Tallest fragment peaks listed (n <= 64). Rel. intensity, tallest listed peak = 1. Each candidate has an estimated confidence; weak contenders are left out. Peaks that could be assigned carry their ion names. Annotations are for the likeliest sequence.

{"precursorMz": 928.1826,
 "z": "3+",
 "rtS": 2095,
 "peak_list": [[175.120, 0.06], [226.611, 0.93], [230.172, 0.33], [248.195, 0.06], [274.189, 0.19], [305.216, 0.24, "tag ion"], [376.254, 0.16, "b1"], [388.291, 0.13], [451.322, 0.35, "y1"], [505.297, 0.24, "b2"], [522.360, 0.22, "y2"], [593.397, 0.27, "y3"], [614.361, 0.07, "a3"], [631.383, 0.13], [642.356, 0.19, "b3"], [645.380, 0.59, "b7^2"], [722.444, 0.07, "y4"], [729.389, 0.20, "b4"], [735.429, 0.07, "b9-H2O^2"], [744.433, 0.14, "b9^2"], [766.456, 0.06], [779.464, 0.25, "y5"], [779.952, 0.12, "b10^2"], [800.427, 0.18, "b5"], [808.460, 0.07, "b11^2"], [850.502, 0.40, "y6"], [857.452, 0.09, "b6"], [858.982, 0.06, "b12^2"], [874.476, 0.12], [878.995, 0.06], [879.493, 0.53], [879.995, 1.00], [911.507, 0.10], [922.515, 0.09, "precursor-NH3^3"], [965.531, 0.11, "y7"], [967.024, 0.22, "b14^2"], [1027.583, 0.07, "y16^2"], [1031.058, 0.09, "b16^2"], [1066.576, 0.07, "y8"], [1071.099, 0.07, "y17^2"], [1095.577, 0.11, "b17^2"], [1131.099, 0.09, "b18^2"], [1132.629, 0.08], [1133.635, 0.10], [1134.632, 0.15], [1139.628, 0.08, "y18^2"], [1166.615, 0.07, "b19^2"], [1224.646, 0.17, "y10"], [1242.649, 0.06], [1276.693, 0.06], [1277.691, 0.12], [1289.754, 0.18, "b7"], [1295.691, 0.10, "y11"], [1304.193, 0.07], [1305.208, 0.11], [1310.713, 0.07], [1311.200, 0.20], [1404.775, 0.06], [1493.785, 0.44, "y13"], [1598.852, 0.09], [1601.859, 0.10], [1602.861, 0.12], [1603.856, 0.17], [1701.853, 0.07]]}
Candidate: (+304.21)-AEHSAGK(+304.21)PTAGTTDAGEAAK(+304.21) - secure
Elemental formula: C100[13C]21H199N27[15N]6O40
Monoisotopic mass: 2781.5079 Da
Bonds covered: 18 of 19
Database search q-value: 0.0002
Organism: Mus musculus
Residues the ladder does not order: P8-T9

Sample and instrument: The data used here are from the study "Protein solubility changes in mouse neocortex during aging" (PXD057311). Organism of origin: Mus musculus. Sample conditions: run type: fraction series; material: neocortex; fraction: basic pH fraction 64. Peptides were generated by digestion with trypsin. The spectra come from Orbitrap Exploris 480, and fragmentation was by HCD.